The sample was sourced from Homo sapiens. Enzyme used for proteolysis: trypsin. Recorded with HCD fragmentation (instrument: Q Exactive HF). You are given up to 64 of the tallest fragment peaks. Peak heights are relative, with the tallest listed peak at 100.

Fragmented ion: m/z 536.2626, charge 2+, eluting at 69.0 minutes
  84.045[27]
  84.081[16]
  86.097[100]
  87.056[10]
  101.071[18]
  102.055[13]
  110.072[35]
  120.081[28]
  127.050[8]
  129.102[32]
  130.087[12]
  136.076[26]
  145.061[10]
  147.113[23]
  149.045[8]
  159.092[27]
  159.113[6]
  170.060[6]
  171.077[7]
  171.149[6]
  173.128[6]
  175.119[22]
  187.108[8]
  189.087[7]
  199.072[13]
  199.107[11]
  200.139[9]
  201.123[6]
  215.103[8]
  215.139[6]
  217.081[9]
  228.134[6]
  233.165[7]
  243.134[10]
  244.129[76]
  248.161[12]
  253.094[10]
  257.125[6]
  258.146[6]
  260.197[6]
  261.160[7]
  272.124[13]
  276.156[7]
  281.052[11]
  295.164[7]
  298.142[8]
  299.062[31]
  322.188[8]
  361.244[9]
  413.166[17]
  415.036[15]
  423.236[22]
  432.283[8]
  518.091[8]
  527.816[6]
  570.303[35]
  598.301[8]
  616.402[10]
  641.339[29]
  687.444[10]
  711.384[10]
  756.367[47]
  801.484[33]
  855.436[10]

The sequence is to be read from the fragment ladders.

The 2+ precursor ion, m/z 536.2626, has neutral mass 1070.511 Da.

The y series goes from the C-terminus, and its starting value is water plus a proton (19.018):
y1 175.119: +156.101 = R
y2 322.188: +147.069 = F
y3 423.236: +101.048 = T
y4 570.303: +147.067 = F
y5 641.339: +71.036 = A
y6 756.367: +115.028 = D
y7 855.436: +99.069 = V
Delta (MH+ - last y): 216.08 = tentatively D + T, or E + S, order unknown

So far the sequence reads [216.08]VDAFTFR, with masses in place of the unread parts.

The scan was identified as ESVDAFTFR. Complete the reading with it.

ES accounts for the 216.08 gap (calc. 216.075).
The peptide's calculated mass is 1070.503 Da.

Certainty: very strong
Identified fragments: 756.37 [y6], 570.30 [y4], 641.34 [y5], 120.08 [Imm-F], 84.05 [Imm-E-H2O], 175.12 [y1], 423.24 [y3], 413.17 [b4-H2O], 199.07 [b2-H2O], 102.06 [a1], 855.44 [y7], 217.08 [b2], 298.14 [b3-H2O], 322.19 [y2], 189.09 [a2]